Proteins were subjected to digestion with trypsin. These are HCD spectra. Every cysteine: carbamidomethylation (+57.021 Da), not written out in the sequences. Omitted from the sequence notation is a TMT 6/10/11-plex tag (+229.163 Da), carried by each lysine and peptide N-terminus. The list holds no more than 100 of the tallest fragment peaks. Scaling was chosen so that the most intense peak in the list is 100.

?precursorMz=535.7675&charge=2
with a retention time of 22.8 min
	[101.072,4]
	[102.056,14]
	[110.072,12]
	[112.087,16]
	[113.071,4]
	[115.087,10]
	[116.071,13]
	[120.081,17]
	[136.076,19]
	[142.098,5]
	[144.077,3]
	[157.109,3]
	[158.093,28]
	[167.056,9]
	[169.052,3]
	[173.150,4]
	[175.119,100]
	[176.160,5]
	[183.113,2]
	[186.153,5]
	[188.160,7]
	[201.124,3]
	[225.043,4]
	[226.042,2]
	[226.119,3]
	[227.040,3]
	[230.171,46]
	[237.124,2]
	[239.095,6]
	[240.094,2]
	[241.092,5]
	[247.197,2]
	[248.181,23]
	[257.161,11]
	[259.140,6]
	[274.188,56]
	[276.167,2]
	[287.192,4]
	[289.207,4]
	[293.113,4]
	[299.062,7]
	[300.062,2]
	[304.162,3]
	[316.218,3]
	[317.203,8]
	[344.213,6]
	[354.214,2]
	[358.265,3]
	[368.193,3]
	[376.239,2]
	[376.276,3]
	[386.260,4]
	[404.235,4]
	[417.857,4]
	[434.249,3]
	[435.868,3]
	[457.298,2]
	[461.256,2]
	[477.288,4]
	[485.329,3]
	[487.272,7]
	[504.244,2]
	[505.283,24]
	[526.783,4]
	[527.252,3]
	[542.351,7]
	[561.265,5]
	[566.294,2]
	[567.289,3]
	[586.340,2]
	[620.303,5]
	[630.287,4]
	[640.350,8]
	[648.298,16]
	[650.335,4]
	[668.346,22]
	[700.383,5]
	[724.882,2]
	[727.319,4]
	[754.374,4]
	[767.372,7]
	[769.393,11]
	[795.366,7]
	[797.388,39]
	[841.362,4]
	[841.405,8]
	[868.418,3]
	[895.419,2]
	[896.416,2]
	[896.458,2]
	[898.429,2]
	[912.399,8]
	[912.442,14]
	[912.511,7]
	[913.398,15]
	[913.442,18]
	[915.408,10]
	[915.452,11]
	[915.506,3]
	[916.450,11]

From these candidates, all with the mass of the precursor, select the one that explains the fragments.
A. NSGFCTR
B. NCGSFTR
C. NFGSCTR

B. Count the b and y ions that match: 6 for A, 10 for B and 6 for C.

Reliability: 0.98
Ions assigned: 175.119 is y1, 276.167 is y2, 567.289 is y5, 727.319 is y6, 344.213 is b1, 504.244 is b2, 561.265 is b3, 648.298 is b4, 795.366 is b5, 896.416 is b6, 157.109 is y1-H2O, 158.093 is y1-NH3, 259.140 is y2-NH3, 630.287 is b4-H2O, 316.218 is a1, 620.303 is a4, 767.372 is a5, 868.418 is a6, 527.252 is prec-NH3^2, 112.087 is imm(R-NH3), 120.081 is imm(F), 230.171 is whole tag